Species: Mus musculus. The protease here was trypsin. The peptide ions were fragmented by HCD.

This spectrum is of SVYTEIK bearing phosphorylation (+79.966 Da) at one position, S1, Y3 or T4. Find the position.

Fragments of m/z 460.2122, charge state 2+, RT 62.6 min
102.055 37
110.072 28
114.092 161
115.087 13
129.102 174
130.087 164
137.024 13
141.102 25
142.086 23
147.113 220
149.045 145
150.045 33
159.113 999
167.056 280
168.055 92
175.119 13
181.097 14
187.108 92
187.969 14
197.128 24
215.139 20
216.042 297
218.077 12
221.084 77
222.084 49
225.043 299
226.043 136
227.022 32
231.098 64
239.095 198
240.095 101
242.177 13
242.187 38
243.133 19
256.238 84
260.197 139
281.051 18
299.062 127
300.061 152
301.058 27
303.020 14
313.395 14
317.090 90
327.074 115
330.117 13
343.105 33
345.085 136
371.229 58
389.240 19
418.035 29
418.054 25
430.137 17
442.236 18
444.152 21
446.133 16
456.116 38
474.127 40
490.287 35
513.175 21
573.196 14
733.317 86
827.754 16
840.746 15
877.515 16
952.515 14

Ion(s) b3 at 430.137 and y4 at 490.287: match for Y3, no match for T4. Localization to Y3 is in line with b2 at 187.108 and y5 at 733.317; localization to S1 is not. Result: site Y3, SVY(ph)TEIK.

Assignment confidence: 99%
Fragment assignments: 147.113 y1; 260.197 y2; 389.240 y3; 490.287 y4; 733.317 y5; 187.108 b2; 430.137 b3; 129.102 y1-H2O; 130.087 y1-NH3; 242.187 y2-H2O; 371.229 y3-H2O; 513.175 b4-H2O; 159.113 a2; 444.152 internal VY(ph)T; 456.116 internal Y(ph)TE-H2O; 474.127 internal Y(ph)TE; 573.196 internal VY(ph)TE; 102.055 imm E; 216.042 imm Y(ph)